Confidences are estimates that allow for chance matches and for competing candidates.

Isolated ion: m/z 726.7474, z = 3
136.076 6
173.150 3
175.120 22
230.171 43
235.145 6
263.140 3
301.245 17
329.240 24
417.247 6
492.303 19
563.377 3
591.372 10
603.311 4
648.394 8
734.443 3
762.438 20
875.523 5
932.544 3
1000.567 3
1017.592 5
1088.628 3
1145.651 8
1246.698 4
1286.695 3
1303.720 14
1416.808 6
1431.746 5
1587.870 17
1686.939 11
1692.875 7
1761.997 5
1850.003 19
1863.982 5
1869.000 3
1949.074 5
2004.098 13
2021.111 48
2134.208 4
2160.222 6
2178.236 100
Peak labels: {"precursor+": 2178.236, "cleaved tag": 230.171, "b1+": 329.240, "y1+": 175.120, "b5+": 762.438, "b2+": 492.303, "y16+": 1850.003, "a1+": 301.245, "y14+": 1587.870, "y11+": 1303.720, "y15+": 1686.939, "b3+": 591.372, "b4+": 648.394, "y9+": 1145.651, "imm. Y": 136.076, "y3+": 417.247, "y12+": 1416.808, "int YV-CO": 235.145, "b14+": 1761.997, "y7+": 1017.592, "b6+": 875.523, "y10+": 1246.698, "y5+": 603.311, "a5+": 734.443, "int YV": 263.140, "b7+": 932.544, "y8+": 1088.628, "a3+": 563.377, "y7-NH3+": 1000.567, "y11-NH3+": 1286.695}
Proposed peptide: [TMT6plex]-VYVGNLGTGAGK[TMT6plex]GELER
Reliability: 99%
Mods: a TMT 6/10/11-plex tag on the N-terminus and a TMT 6/10/11-plex tag on K12 | Explained intensity: 80% | Protein: Serine/arginine-rich splicing factor 7 (SRSF7, Q16629) | Residues: 13-29 | Organism: Homo sapiens

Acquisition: Origin (species): Homo sapiens. Conditions of this sample: strain: iPSC line with NKX2-1 GFP and SFTPC tdTomato reporters; material: iPSC-derived alveolar epithelial type 2 cells; genotype: doxycycline-inducible KRAS G12D in AAVS1; extract: whole proteome; tmt mix: doxycycline vs vehicle. Protein cleavage by trypsin. Acquired on Q Exactive HF-X. Fragment m/z values are singly charged equivalents where a charge could be assigned, and as recorded otherwise.